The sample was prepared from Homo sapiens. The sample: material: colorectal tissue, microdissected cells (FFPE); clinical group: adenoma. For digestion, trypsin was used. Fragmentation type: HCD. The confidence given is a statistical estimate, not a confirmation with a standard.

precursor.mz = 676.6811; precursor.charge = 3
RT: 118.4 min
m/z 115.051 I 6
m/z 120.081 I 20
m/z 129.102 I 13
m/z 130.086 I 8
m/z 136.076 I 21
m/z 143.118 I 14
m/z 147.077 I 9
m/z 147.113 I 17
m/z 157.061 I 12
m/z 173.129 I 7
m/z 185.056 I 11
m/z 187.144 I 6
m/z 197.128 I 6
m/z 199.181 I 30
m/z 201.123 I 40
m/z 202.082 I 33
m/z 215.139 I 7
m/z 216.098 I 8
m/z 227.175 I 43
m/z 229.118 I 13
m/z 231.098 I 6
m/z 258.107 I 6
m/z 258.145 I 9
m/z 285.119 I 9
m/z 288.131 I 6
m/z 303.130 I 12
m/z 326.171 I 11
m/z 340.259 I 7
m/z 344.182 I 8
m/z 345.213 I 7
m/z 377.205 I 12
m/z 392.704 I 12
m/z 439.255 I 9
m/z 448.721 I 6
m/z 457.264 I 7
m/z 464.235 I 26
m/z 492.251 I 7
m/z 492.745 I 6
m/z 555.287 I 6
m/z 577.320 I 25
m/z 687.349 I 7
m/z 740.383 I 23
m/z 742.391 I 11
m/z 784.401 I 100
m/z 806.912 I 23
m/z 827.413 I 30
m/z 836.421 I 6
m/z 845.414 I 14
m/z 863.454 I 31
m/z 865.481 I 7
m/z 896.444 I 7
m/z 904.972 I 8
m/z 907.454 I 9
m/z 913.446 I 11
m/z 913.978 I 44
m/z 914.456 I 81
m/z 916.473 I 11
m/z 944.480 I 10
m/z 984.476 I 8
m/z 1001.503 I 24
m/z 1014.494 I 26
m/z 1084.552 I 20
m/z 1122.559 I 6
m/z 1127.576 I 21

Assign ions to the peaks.
147.11 [y1 +K]; 377.21 [y3 +TE]; 464.24 [y4 +S]; 577.32 [y5 +L]; 740.38 [y6 +Y]; 827.41 [y7 +S]; 1084.55 [y10 +GLS]; 742.39 [y14^2]; 806.91 [y15^2 +E]; 863.45 [y16^2 +L]; 913.98 [y17^2 +T]; 202.08 [b2 +SN]; 303.13 [b3 +T]; 845.41 [b8]; 944.48 [b9 +V]; 1001.50 [b10 +G]; 129.10 [y1-18]; 130.09 [y1-17]; 258.15 [y2-18]; 896.44 [y8-18]; 448.72 [y8-18^2]; 904.97 [y17-18^2]; 185.06 [b2-17]; 285.12 [b3-18]; 984.48 [b10-17]; 492.25 [b10-18^2]; 492.75 [b10-17^2]; 173.13 [int LS-28]; 187.14 [int TL-28]; 197.13 [int TL-18]; 201.12 [int LS]; 215.14 [int TL]; 216.10 [int NT]; 231.10 [int TE]; 326.17 [int TLE-18]; 344.18 [int TLE]; 136.08 [imm(Y)]

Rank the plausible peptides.
* SNTLERSGVGLSSYLSTEK - 0.99

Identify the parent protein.
Specifically androgen-regulated gene protein (SARG, Q9BW04), residues 481 to 499.

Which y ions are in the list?
y1, y3, y4, y5, y6, y7, y10, y14, y15, y16 and y17.

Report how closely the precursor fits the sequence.
The calculated m/z comes out at 676.6796, for an error of +2.1 ppm.